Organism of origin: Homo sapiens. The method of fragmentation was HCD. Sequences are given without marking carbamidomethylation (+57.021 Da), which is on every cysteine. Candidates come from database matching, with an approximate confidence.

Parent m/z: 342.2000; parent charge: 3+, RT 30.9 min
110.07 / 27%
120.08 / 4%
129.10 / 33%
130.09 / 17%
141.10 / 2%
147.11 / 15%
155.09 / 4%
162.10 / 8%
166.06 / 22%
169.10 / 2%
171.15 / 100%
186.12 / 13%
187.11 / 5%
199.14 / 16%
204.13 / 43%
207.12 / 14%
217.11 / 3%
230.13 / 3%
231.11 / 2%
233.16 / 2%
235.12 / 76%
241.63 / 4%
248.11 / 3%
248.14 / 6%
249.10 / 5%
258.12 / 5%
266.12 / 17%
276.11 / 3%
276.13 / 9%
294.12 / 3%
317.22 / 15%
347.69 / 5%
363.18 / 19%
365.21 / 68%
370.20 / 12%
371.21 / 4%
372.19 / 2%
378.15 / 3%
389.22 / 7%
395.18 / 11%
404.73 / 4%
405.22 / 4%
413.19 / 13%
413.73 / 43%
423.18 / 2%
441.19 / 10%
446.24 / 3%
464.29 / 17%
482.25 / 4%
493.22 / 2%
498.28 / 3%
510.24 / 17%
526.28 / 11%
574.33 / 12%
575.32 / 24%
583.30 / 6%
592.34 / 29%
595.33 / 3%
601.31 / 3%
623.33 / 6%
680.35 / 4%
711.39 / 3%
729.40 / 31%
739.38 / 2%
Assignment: VVPHQFIGK, 0.90
Modified residues: none
Formula: C49H77N13O11
Calculated monoisotopic mass: 1023.5866 Da
Mass error: -8.2 ppm
Protein match: Glycerol-3-phosphate dehydrogenase [NAD(+)], cytoplasmic (GPD1, P21695)
Location: 92-100
Organism: Homo sapiens
Measured neutral mass: 1023.578 Da
Matched peaks:
- a2, 171.15
- int. PH, 235.12
- y6^2+, 365.21
- y2, 204.13
- y7^2+, 413.73
- y1-H2O, 129.10
- y6, 729.40
- y5, 592.34
- imm. H, 110.07
- y5-NH3, 575.32
- int. PHQ, 363.18
- int. HQ, 266.12
- int. PHQF, 510.24
- y1-NH3, 130.09
- y4, 464.29
- b2, 199.14
- y1, 147.11
- y3, 317.22
- int. PH-CO, 207.12
- y2-H2O, 186.12
- int. HQF, 413.19
- int. HQFI, 526.28
- int. QF, 276.13
- int. QFI, 389.22
- int. PHQFI, 623.33
- int. QF-CO, 248.14
- y2-NH3, 187.11
- int. PHQFIG, 680.35
- y7-NH3^2+, 405.22
- imm. F, 120.08
- int. QFIG, 446.24